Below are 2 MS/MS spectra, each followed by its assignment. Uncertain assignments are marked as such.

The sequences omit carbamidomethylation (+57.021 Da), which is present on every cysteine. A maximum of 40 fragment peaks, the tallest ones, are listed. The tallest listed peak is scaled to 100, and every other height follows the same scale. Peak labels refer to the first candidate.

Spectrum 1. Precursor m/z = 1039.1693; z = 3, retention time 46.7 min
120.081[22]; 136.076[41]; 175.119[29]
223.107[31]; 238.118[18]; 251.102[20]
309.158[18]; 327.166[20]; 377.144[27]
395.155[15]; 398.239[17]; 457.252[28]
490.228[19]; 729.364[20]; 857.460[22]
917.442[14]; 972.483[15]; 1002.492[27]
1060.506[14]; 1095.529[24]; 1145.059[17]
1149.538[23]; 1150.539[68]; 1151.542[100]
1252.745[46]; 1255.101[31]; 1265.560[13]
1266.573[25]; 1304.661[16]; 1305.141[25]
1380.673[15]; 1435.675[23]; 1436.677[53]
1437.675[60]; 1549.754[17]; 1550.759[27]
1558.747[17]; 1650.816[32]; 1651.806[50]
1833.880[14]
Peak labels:
* 175.119 = y1
* 457.252 = y4
* 729.364 = y7
* 857.460 = y8
* 972.483 = y9
* 1558.747 = y14
* 1833.880 = y16
* 917.442 = y16^2+
* 1002.492 = y18^2+
* 1095.529 = y20^2+
* 1145.059 = y21^2+
* 1255.101 = y23^2+
* 251.102 = b2
* 395.155 = b4
* 1435.675 = b27^2+
* 377.144 = b4-H2O
* 490.228 = b5-H2O
* 1151.542 = b12-H2O
* 223.107 = a2
* 120.081 = Imm-F
* 136.076 = Imm-Y
Best match: SYGSIVGYVADGIFQTQEEVDKSGQPNAR
Match probability: 75%
Could also be: none of these, 25%

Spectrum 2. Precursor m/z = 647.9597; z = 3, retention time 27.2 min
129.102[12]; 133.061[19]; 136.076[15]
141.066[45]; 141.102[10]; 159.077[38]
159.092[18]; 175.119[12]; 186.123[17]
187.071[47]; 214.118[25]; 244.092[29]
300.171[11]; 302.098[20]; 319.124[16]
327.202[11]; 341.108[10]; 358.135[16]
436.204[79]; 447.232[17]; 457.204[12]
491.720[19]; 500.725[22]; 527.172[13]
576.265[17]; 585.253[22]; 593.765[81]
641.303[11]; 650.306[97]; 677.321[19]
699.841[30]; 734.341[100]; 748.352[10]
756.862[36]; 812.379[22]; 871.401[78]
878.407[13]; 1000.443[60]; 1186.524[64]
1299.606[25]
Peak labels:
* 175.119 = y1
* 447.232 = y4
* 677.321 = y6
* 734.341 = y7
* 871.401 = y8
* 436.204 = y8^2+
* 1000.443 = y9
* 500.725 = y9^2+
* 1186.524 = y10
* 593.765 = y10^2+
* 1299.606 = y11
* 650.306 = y11^2+
* 699.841 = y12^2+
* 756.862 = y13^2+
* 878.407 = y15^2+
* 187.071 = b2
* 302.098 = b3
* 491.720 = y9-H2O^2+
* 585.253 = y10-NH3^2+
* 641.303 = y11-H2O^2+
* 748.352 = y13-NH3^2+
* 812.379 = y14-NH3^2+
* 527.172 = b5-NH3
* 159.077 = a2
* 186.123 = int. NV-CO
* 214.118 = int. NV
* 244.092 = int. DQ
* 300.171 = int. LW
* 327.202 = int. NVL
* 358.135 = int. DQN
* 457.204 = int. DQNV
* 159.092 = Imm-W
Best match: ADDQNVLWEHGTEANSR
Match probability: 75%
Could also be: none of these, 25%

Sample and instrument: For digestion, trypsin was used. Precursors were fragmented using HCD; instrument: Q Exactive HF.